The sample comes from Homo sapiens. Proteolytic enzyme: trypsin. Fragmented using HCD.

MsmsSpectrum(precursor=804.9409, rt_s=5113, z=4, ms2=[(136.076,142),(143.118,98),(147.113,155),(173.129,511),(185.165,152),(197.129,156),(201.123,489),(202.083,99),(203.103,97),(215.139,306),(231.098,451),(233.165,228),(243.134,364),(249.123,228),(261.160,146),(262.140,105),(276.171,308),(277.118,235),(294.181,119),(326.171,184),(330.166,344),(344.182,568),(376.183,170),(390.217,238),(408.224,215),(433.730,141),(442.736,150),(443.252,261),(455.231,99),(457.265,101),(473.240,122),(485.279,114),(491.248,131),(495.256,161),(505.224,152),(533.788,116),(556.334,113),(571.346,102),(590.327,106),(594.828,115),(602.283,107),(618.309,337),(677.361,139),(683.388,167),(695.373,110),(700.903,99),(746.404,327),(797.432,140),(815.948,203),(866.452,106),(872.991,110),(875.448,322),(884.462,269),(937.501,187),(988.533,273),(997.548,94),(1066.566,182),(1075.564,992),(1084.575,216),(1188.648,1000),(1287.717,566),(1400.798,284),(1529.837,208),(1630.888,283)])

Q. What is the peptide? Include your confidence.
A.
* FKNPPVNSLSLEFLTELVISLEKLENDK	almost certain

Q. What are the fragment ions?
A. 147.113 -> y1 | 262.140 -> y2 | 376.183 -> y3 | 505.224 -> y4 | 618.309 -> y5 | 746.404 -> y6 | 875.448 -> y7 | 988.533 -> y8 | 1075.564 -> y9 | 1188.648 -> y10 | 594.828 -> y10++ | 1287.717 -> y11 | 1400.798 -> y12 | 700.903 -> y12++ | 1529.837 -> y13 | 1630.888 -> y14 | 815.948 -> y14++ | 276.171 -> b2 | 390.217 -> b3 | 683.388 -> b6 | 797.432 -> b7 | 884.462 -> b8 | 442.736 -> b8++ | 997.548 -> b9 | 1084.575 -> b10 | 866.452 -> b8-H2O | 433.730 -> b8-H2O++ | 1066.566 -> b10-H2O | 533.788 -> b10-H2O++ | 590.327 -> b11-H2O++ | 173.129 -> int SL-CO | 197.129 -> int PV | 201.123 -> int SL | 202.083 -> int NS | 203.103 -> int TE-CO | 215.139 -> int LT | 231.098 -> int TE | 233.165 -> int FL-CO | 243.134 -> int LE | 249.123 -> int EF-CO | 261.160 -> int FL | 277.118 -> int EF | 294.181 -> int PPV | 326.171 -> int LTE-H2O | 330.166 -> int SLE | 344.182 -> int LTE | 408.224 -> int NPPV | 443.252 -> int LSLE | 457.265 -> int LTEL | 491.248 -> int EFLT | 495.256 -> int PPVNS

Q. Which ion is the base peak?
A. The peak at m/z 1188.648 is assigned to y10, which represents the last 10 residues (ISLEKLENDK), charge 1+.

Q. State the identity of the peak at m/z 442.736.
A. The peak at m/z 442.736 is b8++: the first 8 residues (FKNPPVNS), charge 2+.